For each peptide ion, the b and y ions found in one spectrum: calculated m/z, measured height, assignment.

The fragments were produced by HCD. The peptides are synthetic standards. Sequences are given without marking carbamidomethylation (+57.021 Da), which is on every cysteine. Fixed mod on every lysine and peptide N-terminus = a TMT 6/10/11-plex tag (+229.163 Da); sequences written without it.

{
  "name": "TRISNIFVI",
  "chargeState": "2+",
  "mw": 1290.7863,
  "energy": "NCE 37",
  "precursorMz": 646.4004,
  "ms2": [[132.10,0.050,"y1"],[231.17,0.120,"y2"],[344.22,0.010,"b4++"],[401.24,0.300,"b5++"],[457.78,0.500,"b6++"],[487.32,0.020,"b2"],[531.32,1.000,"b7++"],[580.85,0.260,"b8++"],[801.48,0.090,"b5"],[914.56,0.140,"b6"],[1061.63,0.130,"b7"],[1160.70,0.010,"b8"]]
}

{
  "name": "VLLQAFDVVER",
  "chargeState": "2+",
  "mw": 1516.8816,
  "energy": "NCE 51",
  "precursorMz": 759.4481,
  "ms2": [[175.12,0.910,"y1"],[304.16,0.100,"y2"],[329.24,1.000,"b1"],[403.23,0.070,"y3"],[442.32,0.840,"b2"],[502.30,0.330,"y4"],[555.41,0.450,"b3"],[617.33,0.030,"y5"],[683.47,0.300,"b4"],[754.50,0.100,"b5"],[764.39,0.010,"y6"],[835.43,0.020,"y7"],[1016.60,0.050,"b7"]]
}

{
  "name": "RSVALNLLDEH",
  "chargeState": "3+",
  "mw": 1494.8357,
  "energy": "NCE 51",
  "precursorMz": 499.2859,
  "ms2": [[156.08,1.000,"y1"],[193.64,0.080,"b1++"],[237.16,0.120,"b2++"],[285.12,0.030,"y2"],[286.69,0.060,"b3++"],[322.21,0.150,"b4++"],[378.75,0.120,"b5++"],[386.27,0.040,"b1"],[400.15,0.020,"y3"],[435.77,0.300,"b6++"],[473.30,0.020,"b2"],[492.31,0.010,"b7++"],[572.37,0.030,"b3"],[643.41,0.070,"b4"],[756.49,0.040,"b5"],[870.54,0.100,"b6"]]
}

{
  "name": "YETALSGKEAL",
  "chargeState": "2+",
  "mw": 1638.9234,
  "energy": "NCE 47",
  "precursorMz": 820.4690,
  "ms2": [[132.10,0.030,"y1"],[203.14,0.020,"y2"],[393.23,0.950,"b1"],[522.28,1.000,"b2"],[623.32,0.830,"b3"],[654.88,0.020,"b8++"],[689.44,0.070,"y4"],[694.36,0.620,"b4"],[719.40,0.020,"b9++"],[746.46,0.100,"y5"],[807.45,0.200,"b5"],[833.49,0.150,"y6"],[894.48,0.090,"b6"],[946.58,0.040,"y7"],[951.50,0.040,"b7"],[1017.61,0.040,"y8"],[1118.66,0.020,"y9"],[1247.70,0.010,"y10"]]
}